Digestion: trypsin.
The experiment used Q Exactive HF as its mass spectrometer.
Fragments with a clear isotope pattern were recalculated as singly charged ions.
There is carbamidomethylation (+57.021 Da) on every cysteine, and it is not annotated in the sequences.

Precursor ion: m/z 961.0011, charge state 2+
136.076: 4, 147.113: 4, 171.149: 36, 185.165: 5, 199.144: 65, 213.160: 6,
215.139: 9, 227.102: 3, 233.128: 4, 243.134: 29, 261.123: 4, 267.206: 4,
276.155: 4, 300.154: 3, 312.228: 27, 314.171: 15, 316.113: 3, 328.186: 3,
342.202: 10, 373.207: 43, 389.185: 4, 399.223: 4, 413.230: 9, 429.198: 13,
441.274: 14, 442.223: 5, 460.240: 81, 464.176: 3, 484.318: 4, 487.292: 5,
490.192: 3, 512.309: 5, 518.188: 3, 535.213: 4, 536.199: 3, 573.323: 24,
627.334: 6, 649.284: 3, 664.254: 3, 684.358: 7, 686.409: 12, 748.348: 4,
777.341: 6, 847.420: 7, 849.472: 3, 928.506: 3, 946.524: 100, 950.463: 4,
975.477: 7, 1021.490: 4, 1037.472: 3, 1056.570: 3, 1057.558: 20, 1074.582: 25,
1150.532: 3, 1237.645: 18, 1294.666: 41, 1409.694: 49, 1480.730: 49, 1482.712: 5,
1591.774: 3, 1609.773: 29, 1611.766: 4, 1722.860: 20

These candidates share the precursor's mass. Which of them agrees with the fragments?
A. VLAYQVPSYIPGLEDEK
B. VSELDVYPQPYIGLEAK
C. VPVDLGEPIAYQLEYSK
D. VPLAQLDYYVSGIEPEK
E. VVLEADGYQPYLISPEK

Result: E, VVLEADGYQPYLISPEK. Ion types: b and y; matched: 3 for A, 1 for B, 1 for C, 4 for D and 23 for E.

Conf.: 99%
Peak labels: 147.11 y1 +K; 276.16 y2 +E; 373.21 y3 +P; 460.24 y4 +S; 573.32 y5 +I; 686.41 y6 +L; 849.47 y7 +Y; 946.52 y8 +P; 1074.58 y9 +Q; 1237.65 y10 +Y; 1294.67 y11 +G; 1409.69 y12 +D; 1480.73 y13 +A; 1609.77 y14 +E; 1722.86 y15 +L; 199.14 b2 +VV; 312.23 b3 +L; 441.27 b4 +E; 512.31 b5 +A; 627.33 b6 +D; 684.36 b7 +G; 847.42 b8 +Y; 975.48 b9 +Q; 928.51 y8-H2O; 1056.57 y9-H2O; 1057.56 y9-NH3; 1591.77 y14-H2O; 171.15 a2; 185.17 VL-CO internal; 213.16 VL internal; 215.14 LE-CO internal; 227.10 PE internal; 233.13 PY-CO internal; 243.13 LE internal; 261.12 PY internal; 314.17 LEA internal; 316.11 EAD internal; 342.20 VLE internal; 389.19 YQP internal; 429.20 LEAD internal; 464.18 DGYQ internal; 487.29 PYLI internal; 136.08 imm Y